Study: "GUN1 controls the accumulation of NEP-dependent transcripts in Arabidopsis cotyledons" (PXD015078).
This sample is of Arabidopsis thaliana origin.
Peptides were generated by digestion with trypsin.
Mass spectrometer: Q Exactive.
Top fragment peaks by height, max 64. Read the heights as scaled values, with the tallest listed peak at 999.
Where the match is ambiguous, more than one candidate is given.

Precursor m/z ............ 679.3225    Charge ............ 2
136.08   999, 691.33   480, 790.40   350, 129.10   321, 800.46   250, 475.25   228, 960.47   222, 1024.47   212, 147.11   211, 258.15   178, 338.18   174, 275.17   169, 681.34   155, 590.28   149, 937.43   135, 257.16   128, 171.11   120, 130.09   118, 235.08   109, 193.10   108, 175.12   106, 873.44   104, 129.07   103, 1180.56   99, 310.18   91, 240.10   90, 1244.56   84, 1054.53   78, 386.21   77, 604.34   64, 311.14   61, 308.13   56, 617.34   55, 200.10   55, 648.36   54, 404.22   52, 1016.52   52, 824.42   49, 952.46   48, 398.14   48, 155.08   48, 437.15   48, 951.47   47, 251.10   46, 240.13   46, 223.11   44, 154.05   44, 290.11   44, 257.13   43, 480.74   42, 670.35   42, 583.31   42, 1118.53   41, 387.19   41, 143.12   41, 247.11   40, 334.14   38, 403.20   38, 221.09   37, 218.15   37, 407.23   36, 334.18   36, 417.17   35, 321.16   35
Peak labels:
147.11	y(1)
275.17	y(2)
404.22	y(3)
475.25	y(4)
590.28	y(5)
691.33	y(6)
790.40	y(7)
937.43	y(8)
1024.47	y(9)
1244.56	y(11)
171.11	b(2)
334.18	b(3)
129.10	y(1)-H2O
130.09	y(1)-NH3
257.16	y(2)-H2O
258.15	y(2)-NH3
386.21	y(3)-H2O
387.19	y(3)-NH3
873.44	y(8)-CH4SO
960.47	y(9)-CH4SO
1180.56	y(11)-CH4SO
403.20	b(4)-H2O
143.12	a(2)
193.10	GY-CO internal
221.09	GY internal
223.11	YS-CO internal
235.08	SM[+15.9949] internal
247.11	M[+15.9949]V internal
251.10	YS internal
290.11	GYS-H2O internal
308.13	GYS internal
334.14	SM[+15.9949]V internal
398.14	YSM[+15.9949] internal
136.08	imm. Y
Match: IGYSM[+15.9949]VTDAEQK
Probability: 0.99
Intensity explained: 71%
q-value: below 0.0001
Precursor neutral mass: 1356.630 Da
Stretches of unproven order: none